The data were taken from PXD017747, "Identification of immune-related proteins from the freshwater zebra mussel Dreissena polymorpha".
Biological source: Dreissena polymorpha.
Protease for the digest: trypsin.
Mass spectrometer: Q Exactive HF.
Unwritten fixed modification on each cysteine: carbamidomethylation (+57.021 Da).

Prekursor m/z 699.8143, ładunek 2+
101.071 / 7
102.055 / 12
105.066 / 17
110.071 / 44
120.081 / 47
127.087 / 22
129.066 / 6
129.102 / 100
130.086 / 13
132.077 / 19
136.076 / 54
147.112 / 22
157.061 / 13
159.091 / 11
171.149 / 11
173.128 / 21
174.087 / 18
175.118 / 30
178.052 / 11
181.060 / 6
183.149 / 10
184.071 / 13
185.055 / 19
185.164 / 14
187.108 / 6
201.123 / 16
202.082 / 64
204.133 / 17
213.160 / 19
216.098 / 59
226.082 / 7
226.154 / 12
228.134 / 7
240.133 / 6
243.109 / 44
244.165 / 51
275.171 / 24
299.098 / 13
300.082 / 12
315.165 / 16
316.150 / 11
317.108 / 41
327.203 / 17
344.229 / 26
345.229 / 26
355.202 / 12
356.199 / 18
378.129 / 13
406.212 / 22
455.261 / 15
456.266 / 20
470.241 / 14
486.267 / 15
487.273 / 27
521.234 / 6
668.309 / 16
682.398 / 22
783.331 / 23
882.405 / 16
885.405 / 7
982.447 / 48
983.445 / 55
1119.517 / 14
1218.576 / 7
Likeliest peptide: NSDVTVDFDMAGK
Conf.: confident
Elemental formula: C58H91N15O23S
Monoisotopic mass: 1397.6133 Da
Matched intensity: 41%
Bonds covered: 11 of 12
Precursor neutral mass: 1397.614 Da
Residues the ladder does not order: N1-S2
Fragment ions: {"y1": 147.11, "y2": 204.13, "y3": 275.17, "y4": 406.21, "y5": 521.23, "y6": 668.31, "y7": 783.33, "y8": 882.41, "y9": 983.45, "b2": 202.08, "b3": 317.11, "y1-H2O": 129.10, "y1-NH3": 130.09, "y2-NH3": 187.11, "b2-H2O": 184.07, "b2-NH3": 185.06, "b3-H2O": 299.10, "b3-NH3": 300.08, "a2": 174.09, "internal-DVT": 316.15, "internal-DFD": 378.13, "immonium F": 120.08}